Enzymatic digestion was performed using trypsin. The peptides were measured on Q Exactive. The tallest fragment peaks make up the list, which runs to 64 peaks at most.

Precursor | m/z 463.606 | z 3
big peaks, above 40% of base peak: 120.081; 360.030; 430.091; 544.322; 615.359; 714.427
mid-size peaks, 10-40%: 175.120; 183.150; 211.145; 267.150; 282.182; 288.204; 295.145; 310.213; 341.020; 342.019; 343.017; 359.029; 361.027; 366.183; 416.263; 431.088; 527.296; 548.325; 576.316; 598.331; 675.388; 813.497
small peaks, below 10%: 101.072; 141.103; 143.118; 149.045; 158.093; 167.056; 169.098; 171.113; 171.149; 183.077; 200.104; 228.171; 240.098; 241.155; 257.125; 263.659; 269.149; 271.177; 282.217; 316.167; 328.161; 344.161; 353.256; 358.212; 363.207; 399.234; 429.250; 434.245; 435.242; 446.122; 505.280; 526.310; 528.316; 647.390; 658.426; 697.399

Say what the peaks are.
{"y1+ +R": 175.12, "y2+ +L": 288.20, "y3+ +Q": 416.26, "y4+ +Q": 544.32, "y5+ +A": 615.36, "y6+ +V": 714.43, "y7+ +V": 813.50, "b2+ +FF": 295.15, "b3+ +A": 366.18, "b5+ +PL": 576.32, "b6+ +V": 675.39, "y1-NH3+": 158.09, "y2-NH3+": 271.18, "y3-NH3+": 399.23, "y4-H2O+": 526.31, "y4-NH3+": 527.30, "y5-NH3+": 598.33, "y6-NH3+": 697.40, "a2+": 267.15, "a5+": 548.33, "a6+": 647.39, "internal AP-CO": 141.10, "internal VA-CO": 143.12, "internal AP": 169.10, "internal VA": 171.11, "internal PL-CO": 183.15, "internal AQ": 200.10, "internal PL": 211.15, "internal QQ": 257.13, "internal APL": 282.18, "internal PLV": 310.21, "internal FAP": 316.17, "internal AQQ": 328.16, "internal FAPL": 429.25, "imm Q": 101.07, "imm F": 120.08}

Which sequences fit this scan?
FFAPLVVAQQLR [0.99]